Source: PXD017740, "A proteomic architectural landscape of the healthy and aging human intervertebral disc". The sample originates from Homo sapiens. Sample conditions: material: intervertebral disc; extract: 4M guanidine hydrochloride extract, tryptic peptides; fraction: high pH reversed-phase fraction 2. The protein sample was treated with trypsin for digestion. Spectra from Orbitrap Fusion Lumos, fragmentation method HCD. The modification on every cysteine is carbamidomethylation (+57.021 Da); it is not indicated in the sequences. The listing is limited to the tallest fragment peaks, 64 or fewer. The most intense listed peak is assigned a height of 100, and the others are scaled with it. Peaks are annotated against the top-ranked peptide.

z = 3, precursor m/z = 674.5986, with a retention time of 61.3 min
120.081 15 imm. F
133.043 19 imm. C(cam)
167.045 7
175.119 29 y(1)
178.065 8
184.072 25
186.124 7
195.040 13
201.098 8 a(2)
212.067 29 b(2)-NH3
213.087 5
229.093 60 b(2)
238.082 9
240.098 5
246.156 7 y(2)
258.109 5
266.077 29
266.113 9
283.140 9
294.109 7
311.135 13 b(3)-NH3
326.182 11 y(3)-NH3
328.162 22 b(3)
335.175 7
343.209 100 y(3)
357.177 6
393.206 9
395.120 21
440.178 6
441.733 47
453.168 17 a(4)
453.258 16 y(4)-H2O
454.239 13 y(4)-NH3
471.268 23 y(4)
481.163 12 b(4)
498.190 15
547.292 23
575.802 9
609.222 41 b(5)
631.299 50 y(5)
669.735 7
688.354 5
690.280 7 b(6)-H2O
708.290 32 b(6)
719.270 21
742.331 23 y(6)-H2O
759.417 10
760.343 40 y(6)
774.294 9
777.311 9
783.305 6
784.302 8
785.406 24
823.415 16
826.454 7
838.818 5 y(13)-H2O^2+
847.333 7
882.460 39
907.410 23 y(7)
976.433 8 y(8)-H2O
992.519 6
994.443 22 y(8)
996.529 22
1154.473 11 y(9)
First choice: NNVEQVCCSFECQPAR with an aluminium ion in place of three protons (+23.958 Da); the site is not settled - 0.90
Source protein: Collagen alpha-1(VI) chain (COL6A1, P12109)
Taxon: Homo sapiens